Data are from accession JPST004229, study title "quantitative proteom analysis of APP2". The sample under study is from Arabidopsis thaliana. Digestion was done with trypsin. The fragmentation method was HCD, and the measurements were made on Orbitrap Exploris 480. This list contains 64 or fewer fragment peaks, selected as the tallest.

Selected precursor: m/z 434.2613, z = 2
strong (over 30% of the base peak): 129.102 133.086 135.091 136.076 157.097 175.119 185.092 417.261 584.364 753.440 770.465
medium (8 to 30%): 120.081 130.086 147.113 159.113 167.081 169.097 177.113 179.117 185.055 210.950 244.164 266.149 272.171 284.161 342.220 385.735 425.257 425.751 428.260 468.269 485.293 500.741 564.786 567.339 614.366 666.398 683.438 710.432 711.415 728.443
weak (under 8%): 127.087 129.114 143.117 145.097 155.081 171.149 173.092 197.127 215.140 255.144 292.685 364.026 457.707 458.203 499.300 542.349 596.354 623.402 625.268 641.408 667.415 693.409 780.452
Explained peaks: y1 at 175.119 | y2 at 272.171 | y4 at 485.293 | y5 at 584.364 | y5(2+) at 292.685 | y6 at 683.438 | y6(2+) at 342.220 | y7 at 770.465 | y7(2+) at 385.735 | b2 at 185.092 | b3 at 284.161 | b6 at 596.354 | b7 at 693.409 | y2-NH3 at 255.144 | y4-NH3 at 468.269 | y5-NH3 at 567.339 | y6-NH3 at 666.398 | y7-NH3 at 753.440 | b2-H2O at 167.081 | b3-H2O at 266.149 | a2 at 157.097 | precursor-H2O(2+) at 425.257 | precursor-NH3(2+) at 425.751 | Imm-R at 129.114
Interpretation: PSVVGRPR
Probability: 99%
Close rivals: none found
Mods: none
Chemical formula: C37H66N14O10
Mass error: -0.7 ppm
Share of listed intensity explained: 48%
Observed mass: 866.508 Da
Order not fixed by the main ion series: G5-R6